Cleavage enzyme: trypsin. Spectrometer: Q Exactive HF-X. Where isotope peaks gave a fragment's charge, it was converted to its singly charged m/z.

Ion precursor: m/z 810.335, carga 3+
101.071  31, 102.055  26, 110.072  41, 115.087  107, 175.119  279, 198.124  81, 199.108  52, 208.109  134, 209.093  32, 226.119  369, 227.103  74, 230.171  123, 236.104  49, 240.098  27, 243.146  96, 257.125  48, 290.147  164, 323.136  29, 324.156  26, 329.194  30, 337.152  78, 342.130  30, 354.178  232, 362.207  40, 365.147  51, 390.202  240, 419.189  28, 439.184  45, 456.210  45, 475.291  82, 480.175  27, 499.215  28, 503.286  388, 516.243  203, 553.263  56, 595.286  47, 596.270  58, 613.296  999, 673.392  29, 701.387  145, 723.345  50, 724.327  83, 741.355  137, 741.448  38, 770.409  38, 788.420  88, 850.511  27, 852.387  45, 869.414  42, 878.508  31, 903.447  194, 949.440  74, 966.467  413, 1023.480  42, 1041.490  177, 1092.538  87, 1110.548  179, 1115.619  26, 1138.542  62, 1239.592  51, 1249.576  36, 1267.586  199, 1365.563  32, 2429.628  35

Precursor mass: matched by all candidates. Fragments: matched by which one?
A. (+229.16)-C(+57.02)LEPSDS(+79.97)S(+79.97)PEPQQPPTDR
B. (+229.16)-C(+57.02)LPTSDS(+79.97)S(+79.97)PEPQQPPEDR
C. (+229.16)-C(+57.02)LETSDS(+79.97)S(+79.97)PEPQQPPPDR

The answer is B, (+229.16)-C(+57.02)LPTSDS(+79.97)S(+79.97)PEPQQPPEDR. Count of matched b and y ions: 4 for A, 13 for B and 4 for C.

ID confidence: very strong
Peak labels: 101.071 immonium Q, 102.055 immonium E, 175.119 y1, 198.124 int. PQ-CO, 199.108 int. PT, 209.093 int. PE-H2O, 226.119 int. PQ, 227.103 int. PE, 230.171 intact tag, 257.125 int. QQ, 290.147 y2, 324.156 int. PEP, 342.130 int. PED, 354.178 int. PQQ, 362.207 a1, 390.202 b1, 419.189 y3, 439.184 int. PPED, 475.291 a2, 499.215 y4-NH3, 503.286 b2, 516.243 y4, 595.286 y5-H2O, 596.270 y5-NH3, 613.296 y5, 673.392 a4, 701.387 b4, 723.345 y6-H2O, 724.327 y6-NH3, 741.355 y6, 770.409 b5-H2O, 788.420 b5, 852.387 y7-NH3, 869.414 y7, 903.447 b6, 949.440 y8-NH3, 966.467 y8, 1365.563 b10-H3PO4